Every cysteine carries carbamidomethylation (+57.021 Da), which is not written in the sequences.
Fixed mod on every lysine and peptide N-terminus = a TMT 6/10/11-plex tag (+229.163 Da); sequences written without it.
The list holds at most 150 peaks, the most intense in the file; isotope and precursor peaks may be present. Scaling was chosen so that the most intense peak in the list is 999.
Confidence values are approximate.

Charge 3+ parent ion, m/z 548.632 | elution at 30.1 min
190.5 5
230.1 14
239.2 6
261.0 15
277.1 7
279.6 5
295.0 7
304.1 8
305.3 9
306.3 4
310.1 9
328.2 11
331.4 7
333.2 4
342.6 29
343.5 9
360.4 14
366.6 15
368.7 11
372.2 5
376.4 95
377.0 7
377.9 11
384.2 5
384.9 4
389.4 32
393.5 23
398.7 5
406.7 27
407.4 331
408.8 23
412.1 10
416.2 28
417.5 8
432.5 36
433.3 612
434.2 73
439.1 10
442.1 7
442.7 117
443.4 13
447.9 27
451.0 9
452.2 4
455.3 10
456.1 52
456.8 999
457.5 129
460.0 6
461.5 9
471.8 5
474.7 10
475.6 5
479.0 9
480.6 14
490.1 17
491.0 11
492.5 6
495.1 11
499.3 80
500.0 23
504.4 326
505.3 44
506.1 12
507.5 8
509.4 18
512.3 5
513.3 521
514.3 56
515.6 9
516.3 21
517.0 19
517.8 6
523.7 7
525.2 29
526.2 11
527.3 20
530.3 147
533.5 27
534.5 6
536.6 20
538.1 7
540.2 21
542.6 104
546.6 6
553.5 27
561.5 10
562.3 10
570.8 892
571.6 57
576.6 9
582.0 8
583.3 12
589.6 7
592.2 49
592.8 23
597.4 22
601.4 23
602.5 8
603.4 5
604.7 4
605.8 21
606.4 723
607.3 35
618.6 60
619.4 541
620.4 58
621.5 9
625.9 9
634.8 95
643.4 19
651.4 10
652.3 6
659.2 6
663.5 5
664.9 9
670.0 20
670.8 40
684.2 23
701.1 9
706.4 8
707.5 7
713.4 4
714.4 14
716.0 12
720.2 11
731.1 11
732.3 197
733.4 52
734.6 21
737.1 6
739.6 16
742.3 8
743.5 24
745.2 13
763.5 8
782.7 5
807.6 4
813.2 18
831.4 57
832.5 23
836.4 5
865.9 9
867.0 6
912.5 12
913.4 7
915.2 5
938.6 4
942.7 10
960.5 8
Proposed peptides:
1. AN(deam)HMEVLDAGK, 0.95
Formula: C65[13C]8H120N16[15N]2O22S | Monoisotopic mass: 1642.8754 Da | Intensity explained: 75% | Cleavages seen: 8 of 10 | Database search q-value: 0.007 | Source protein: Purine nucleoside phosphorylase (Pnp, P23492) | Species: Mus musculus
Assignments: 376.4: y1+, 407.4: b5++, 433.3: y2+, 434.2: y2+ 13C, 442.7: y10-H2O+++, 456.8: b6++, 504.4: y3+, 505.3: y3+ 13C, 513.3: b7++, 525.2: a3+, 542.6: prec-H2O+++, 553.5: b3+, 570.8: b8++, 601.4: y4-H2O+, 602.5: y4-H2O+ 13C, 606.4: b9++, 619.4: y4+, 620.4: y4+ 13C, 634.8: b10++, 684.2: b4+, 732.3: y5+, 733.4: y5+ 13C, 831.4: y6+, 832.5: y6+ 13C

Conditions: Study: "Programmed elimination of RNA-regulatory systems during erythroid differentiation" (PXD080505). Species listed for the study: Homo sapiens and Mus musculus. Experimental condition: material: sorted blood reticulocytes; method: TMT multiplexed, SPS-MS3 with FAIMS; fraction: BPRP fraction 11. Proteolytic enzyme: trypsin. Dissociation method: CID. Fragment m/z values are accurate only to about 0.5.